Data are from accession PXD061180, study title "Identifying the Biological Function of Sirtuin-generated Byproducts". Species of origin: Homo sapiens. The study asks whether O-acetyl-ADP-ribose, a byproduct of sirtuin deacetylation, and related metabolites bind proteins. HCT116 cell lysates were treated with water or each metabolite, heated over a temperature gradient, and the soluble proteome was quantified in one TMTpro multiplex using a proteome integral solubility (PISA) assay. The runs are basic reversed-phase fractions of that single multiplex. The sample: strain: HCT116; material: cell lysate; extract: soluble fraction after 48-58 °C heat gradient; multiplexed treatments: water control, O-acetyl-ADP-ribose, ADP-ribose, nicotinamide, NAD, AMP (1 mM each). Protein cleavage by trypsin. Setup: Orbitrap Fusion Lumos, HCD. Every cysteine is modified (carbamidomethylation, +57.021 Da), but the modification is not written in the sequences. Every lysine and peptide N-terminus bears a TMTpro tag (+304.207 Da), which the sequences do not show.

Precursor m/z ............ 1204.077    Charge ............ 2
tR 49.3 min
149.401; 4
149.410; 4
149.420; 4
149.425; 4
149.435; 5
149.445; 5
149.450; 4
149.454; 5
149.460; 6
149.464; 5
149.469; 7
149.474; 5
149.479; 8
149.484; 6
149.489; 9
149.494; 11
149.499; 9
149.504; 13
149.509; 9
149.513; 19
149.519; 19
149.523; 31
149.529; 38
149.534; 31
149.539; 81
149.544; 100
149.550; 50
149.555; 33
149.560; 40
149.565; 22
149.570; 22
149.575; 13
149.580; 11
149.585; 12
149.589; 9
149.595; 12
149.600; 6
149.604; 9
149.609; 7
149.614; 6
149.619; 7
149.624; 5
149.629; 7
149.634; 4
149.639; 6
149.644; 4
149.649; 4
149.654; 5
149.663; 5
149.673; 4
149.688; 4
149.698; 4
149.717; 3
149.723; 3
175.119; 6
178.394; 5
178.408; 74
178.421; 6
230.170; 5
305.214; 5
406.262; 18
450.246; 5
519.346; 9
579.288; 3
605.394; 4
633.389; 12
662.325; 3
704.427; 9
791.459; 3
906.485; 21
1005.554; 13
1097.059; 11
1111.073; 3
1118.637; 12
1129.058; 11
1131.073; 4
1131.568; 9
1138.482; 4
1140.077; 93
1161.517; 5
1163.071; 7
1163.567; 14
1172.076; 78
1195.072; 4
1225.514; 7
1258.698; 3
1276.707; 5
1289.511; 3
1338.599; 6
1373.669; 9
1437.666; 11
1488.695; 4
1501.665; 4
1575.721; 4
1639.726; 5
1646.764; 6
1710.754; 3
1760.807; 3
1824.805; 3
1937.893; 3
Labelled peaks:
175.12 → y(1)
450.25 → y(3)
579.29 → y(4)
1289.51 → y(10)
1501.67 → y(12)
406.26 → b(1)
519.35 → b(2)
633.39 → b(3)
704.43 → b(4)
791.46 → b(5)
906.49 → b(6)
1005.55 → b(7)
1118.64 → b(8)
1276.71 → b(10)
662.33 → y(5)-CH4SO
1138.48 → y(9)-CH4SO
1225.51 → y(10)-CH4SO
1338.60 → y(11)-CH4SO
1437.67 → y(12)-CH4SO
1639.73 → y(14)-CH4SO
1710.75 → y(15)-CH4SO
1824.81 → y(16)-CH4SO
1937.89 → y(17)-CH4SO
1258.70 → b(10)-H2O
605.39 → a(3)
1172.08 → parent-CH4SO(2+)
1195.07 → parent-H2O(2+)
305.21 → intact tag
Sequence: TLNASDVLSAM[+15.9949]EEM[+15.9949]EFQR
Assignment confidence: fairly high
Calculated monoisotopic mass: 2406.1368 Da
Explained intensity: 20%
Cleavages seen: 12 of 17
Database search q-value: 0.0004
Source protein: DNA polymerase epsilon subunit 3 (POLE3, Q9NRF9)
Species: Homo sapiens
Observed mass: 2406.139 Da
Order not fixed by the main ion series: S9-A10, M11-M14, F16-Q17